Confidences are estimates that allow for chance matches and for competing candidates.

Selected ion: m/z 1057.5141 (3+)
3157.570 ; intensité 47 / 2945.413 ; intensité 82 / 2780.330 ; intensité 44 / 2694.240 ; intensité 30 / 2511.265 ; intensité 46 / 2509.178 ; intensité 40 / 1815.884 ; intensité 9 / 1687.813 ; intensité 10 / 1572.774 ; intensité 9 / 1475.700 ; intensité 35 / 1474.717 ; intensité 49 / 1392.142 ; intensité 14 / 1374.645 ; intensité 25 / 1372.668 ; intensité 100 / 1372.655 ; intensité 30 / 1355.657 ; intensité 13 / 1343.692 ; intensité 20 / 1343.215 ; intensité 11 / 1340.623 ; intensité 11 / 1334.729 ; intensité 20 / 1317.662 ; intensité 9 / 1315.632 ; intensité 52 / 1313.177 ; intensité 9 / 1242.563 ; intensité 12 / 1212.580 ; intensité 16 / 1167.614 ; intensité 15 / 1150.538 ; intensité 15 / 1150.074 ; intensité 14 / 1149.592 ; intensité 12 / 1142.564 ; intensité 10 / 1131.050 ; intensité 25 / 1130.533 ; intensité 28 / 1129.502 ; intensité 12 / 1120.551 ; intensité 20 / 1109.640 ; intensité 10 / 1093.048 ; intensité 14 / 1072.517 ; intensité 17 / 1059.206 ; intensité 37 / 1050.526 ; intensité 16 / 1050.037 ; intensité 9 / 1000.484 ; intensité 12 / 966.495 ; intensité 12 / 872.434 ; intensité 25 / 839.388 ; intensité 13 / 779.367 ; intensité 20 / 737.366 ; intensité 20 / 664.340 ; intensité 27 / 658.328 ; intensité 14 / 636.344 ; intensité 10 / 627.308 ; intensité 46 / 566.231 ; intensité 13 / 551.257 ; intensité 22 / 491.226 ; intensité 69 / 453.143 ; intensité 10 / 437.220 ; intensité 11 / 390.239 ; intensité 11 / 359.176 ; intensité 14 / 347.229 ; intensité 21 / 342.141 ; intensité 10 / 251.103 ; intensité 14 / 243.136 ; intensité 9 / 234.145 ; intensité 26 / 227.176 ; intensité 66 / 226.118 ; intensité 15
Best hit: LLYSGQSYC[Carbamidomethyl]GLIENVTGPFAQC[Carbamidomethyl]HDIISK
Confidence: very strong
Other candidates: -
Formula: C140H216N36O44S2; Precursor mass error: -0.2 ppm; Intensity explained: 32%; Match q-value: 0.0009; From protein: IgGFc-binding protein (si:dkey-65b12.6, A0A8M6YYG1); Protein's organism: Danio rerio
Peak labels:
- 227.176: b_2
- 234.145: y_2
- 347.229: y_3
- 390.239: b_3
- 658.328: y_11 2+
- 737.366: y_13 2+
- 872.434: y_7
- 1000.484: y_8
- 1050.037: y_19 2+
- 1129.502: b_10
- 1242.563: b_11
- 1315.632: y_11
- 1355.657: b_12
- 1372.668: y_12
- 1572.774: y_14
- 1815.884: y_16
- 2509.178: y_22
- 2694.240: y_24

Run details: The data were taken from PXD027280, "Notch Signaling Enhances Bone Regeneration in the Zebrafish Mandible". The sample analysed here came from Danio rerio. Sample details: material: regenerating mandible tissue. Enzyme: trypsin. Data were collected on Q Exactive HF. Fragment peaks have been charge-reduced to 1+ wherever their charge could be determined.